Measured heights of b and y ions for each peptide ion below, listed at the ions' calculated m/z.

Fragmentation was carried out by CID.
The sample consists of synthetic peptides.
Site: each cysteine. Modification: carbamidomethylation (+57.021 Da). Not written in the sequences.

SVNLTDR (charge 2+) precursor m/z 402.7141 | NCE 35
175.1190 (2) <y1>
187.1077 (32) <b2>
290.1459 (2) <y2>
301.1506 (10) <b3>
309.6639 (9) <y5²⁺>
359.1981 (1) <y6²⁺>
391.1936 (18) <y3>
414.2347 (6) <b4>
504.2776 (11) <y4>
515.2824 (1) <b5>
618.3206 (100) <y5>
630.3093 (1) <b6>
717.3890 (1) <y6>

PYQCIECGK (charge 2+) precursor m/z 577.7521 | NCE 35
204.1343 (6) <y2>
261.1234 (33) <b2>
364.1649 (34) <y3>
383.6648 (1) <y6²⁺>
389.1819 (35) <b3>
447.6940 (8) <y7²⁺>
493.2075 (30) <y4>
529.2257 (19) <y8²⁺>
549.2126 (14) <b4>
606.2916 (19) <y5>
662.2966 (9) <b5>
766.3222 (74) <y6>
791.3392 (17) <b6>
894.3808 (100) <y7>
951.3699 (7) <b7>
1008.3914 (2) <b8>
1057.4441 (24) <y8>

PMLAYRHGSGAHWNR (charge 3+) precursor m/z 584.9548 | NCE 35
175.1190 (1) <y1>
229.1005 (8) <b2>
238.1242 (1) <y3²⁺>
289.1619 (2) <y2>
306.6537 (2) <y4²⁺>
342.1722 (5) <y5²⁺>
342.1846 (5) <b3>
370.6830 (1) <y6²⁺>
413.2217 (2) <b4>
414.1990 (1) <y7²⁺>
435.2262 (2) <b7²⁺>
442.7097 (4) <y8²⁺>
463.7369 (3) <b8²⁺>
475.2412 (5) <y3>
507.2529 (2) <b9²⁺>
511.2392 (3) <y9²⁺>
571.2822 (7) <b11²⁺>
576.2850 (19) <b5>
589.2897 (1) <y10²⁺>
612.3001 (3) <y4>
639.8116 (4) <b12²⁺>
670.8214 (20) <y11²⁺>
683.3372 (1) <y5>
706.3400 (38) <y12²⁺>
732.3862 (3) <b6>
740.3587 (4) <y6>
762.8820 (100) <y13²⁺>
789.8728 (2) <b14²⁺>
827.3907 (2) <y7>
828.4022 (30) <y14²⁺>
869.4451 (2) <b7>
884.4122 (2) <y8>
926.4665 (1) <b8>
1013.4985 (1) <b9>
1021.4711 (1) <y9>
1070.5200 (1) <b10>
1141.5571 (1) <b11>

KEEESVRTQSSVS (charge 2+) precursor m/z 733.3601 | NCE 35
205.1183 (1) <y2>
258.1448 (2) <b2>
292.1503 (1) <y3>
379.1823 (1) <y4>
387.1874 (2) <b3>
429.7194 (1) <b7²⁺>
432.2327 (1) <y8²⁺>
475.7487 (1) <y9²⁺>
480.2433 (2) <b8²⁺>
507.2409 (1) <y5>
516.2300 (3) <b4>
540.2700 (1) <y10²⁺>
544.2725 (6) <b9²⁺>
587.7886 (8) <b10²⁺>
603.2620 (1) <b5>
604.7913 (3) <y11²⁺>
608.2886 (3) <y6>
631.3046 (22) <b11²⁺>
669.3126 (1) <y12²⁺>
680.8388 (100) <b12²⁺>
702.3304 (7) <b6>
764.3897 (14) <y7>
858.4316 (8) <b7>
863.4581 (6) <y8>
950.4902 (16) <y9>
959.4792 (3) <b8>
1079.5327 (11) <y10>
1087.5378 (7) <b9>
1174.5698 (2) <b10>
1208.5753 (19) <y11>
1261.6019 (1) <b11>
1337.6179 (19) <y12>
1360.6703 (1) <b12>

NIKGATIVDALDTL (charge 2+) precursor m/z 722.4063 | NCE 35
228.1343 (1) <b2>
233.1496 (4) <y2>
348.1765 (3) <y3>
349.7134 (1) <b7²⁺>
356.2292 (1) <b3>
399.2476 (1) <b8²⁺>
413.2507 (1) <b4>
456.7611 (4) <b9²⁺>
461.2606 (3) <y4>
484.2878 (6) <b5>
492.2797 (6) <b10²⁺>
532.2977 (3) <y5>
548.8217 (4) <b11²⁺>
585.3355 (5) <b6>
606.3351 (16) <b12²⁺>
647.3246 (22) <y6>
656.8590 (100) <b13²⁺>
665.3848 (2) <y13²⁺>
698.4196 (16) <b7>
746.3931 (10) <y7>
797.4880 (27) <b8>
859.4771 (8) <y8>
912.5149 (10) <b9>
960.5248 (4) <y9>
983.5520 (18) <b10>
1031.5619 (1) <y10>
1088.5834 (3) <y11>
1096.6361 (23) <b11>
1211.6631 (14) <b12>
1216.6783 (5) <y12>
1312.7107 (2) <b13>
1329.7625 (1) <y13>

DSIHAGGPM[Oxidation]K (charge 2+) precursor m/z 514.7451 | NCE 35
203.0663 (1) <b2>
253.1256 (1) <y5²⁺>
294.1482 (1) <y2>
357.1736 (20) <y7²⁺>
368.1747 (1) <b8²⁺>
391.2010 (3) <y3>
441.6924 (7) <b9²⁺>
448.2224 (9) <y4>
453.2092 (18) <b4>
457.2317 (23) <y9²⁺>
505.2439 (100) <y5>
524.2463 (8) <b5>
576.2810 (22) <y6>
581.2678 (7) <b6>
638.2892 (5) <b7>
713.3399 (19) <y7>
826.4240 (1) <y8>
882.3774 (8) <b9>

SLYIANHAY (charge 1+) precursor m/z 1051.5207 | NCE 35
364.1867 (2) <b3>
390.1772 (9) <y3>
477.2708 (1) <b4>
504.2201 (7) <y4>
548.3079 (2) <b5>
575.2573 (9) <y5>
662.3508 (2) <b6>
688.3413 (9) <y6>
799.4097 (46) <b7>
851.4046 (9) <y7>
870.4468 (100) <b8>
964.4887 (1) <y8>

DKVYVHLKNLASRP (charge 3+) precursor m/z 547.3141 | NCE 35
172.1024 (1) <b3²⁺>
180.1055 (1) <y3²⁺>
215.6241 (1) <y4²⁺>
244.1292 (11) <b2>
272.1661 (2) <y5²⁺>
272.1717 (2) <y2>
303.1683 (1) <b5²⁺>
329.1876 (1) <y6²⁺>
343.1976 (14) <b3>
359.2037 (6) <y3>
371.6978 (4) <b6²⁺>
393.2350 (8) <y7²⁺>
428.2398 (5) <b7²⁺>
430.2408 (18) <y4>
449.7771 (9) <y8²⁺>
492.2873 (18) <b8²⁺>
506.2609 (6) <b4>
518.3065 (18) <y9²⁺>
543.3250 (1) <y5>
549.3087 (1) <b9²⁺>
567.8408 (11) <y10²⁺>
605.3293 (12) <b5>
605.8508 (12) <b10²⁺>
641.3693 (19) <b11²⁺>
649.3724 (80) <y11²⁺>
657.3679 (42) <y6>
684.8853 (1) <b12²⁺>
698.9066 (100) <y12²⁺>
742.3882 (8) <b6>
762.9359 (9) <b13²⁺>
762.9541 (9) <y13²⁺>
785.4628 (12) <y7>
855.4723 (8) <b7>
898.5469 (5) <y8>
983.5673 (1) <b8>
1035.6058 (2) <y9>
1097.6102 (1) <b9>
1134.6742 (1) <y10>
1210.6942 (1) <b10>
1281.7313 (1) <b11>
1297.7375 (1) <y11>

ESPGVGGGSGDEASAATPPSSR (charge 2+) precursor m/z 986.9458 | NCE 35
446.2358 (2) <y4>
470.2245 (2) <b5>
527.2460 (1) <b6>
543.2885 (88) <y5>
584.2675 (1) <b7>
594.7782 (1) <y12²⁺>
623.2889 (1) <y13²⁺>
641.2889 (1) <b8>
644.3362 (19) <y6>
695.3157 (1) <y15²⁺>
715.3734 (8) <y7>
723.8264 (1) <y16²⁺>
728.3210 (1) <b9>
786.4105 (7) <y8>
801.8713 (1) <y18²⁺>
830.3821 (1) <y19²⁺>
873.4424 (8) <y9>
878.9084 (100) <y20²⁺>
900.3694 (2) <b11>
922.4245 (2) <y21²⁺>
944.4796 (4) <y10>
1029.4120 (1) <b12>
1073.5222 (5) <y11>
1100.4491 (3) <b13>
1187.4811 (2) <b14>
1188.5491 (1) <y12>
1245.5706 (3) <y13>
1258.5182 (4) <b15>
1329.5553 (11) <b16>
1332.6027 (3) <y14>
1389.6240 (2) <y15>
1430.6030 (39) <b17>
1446.6455 (5) <y16>
1503.6670 (17) <y17>
1527.6558 (1) <b18>
1602.7355 (1) <y18>
1659.7568 (1) <y19>
1711.7406 (1) <b20>
1798.7726 (1) <b21>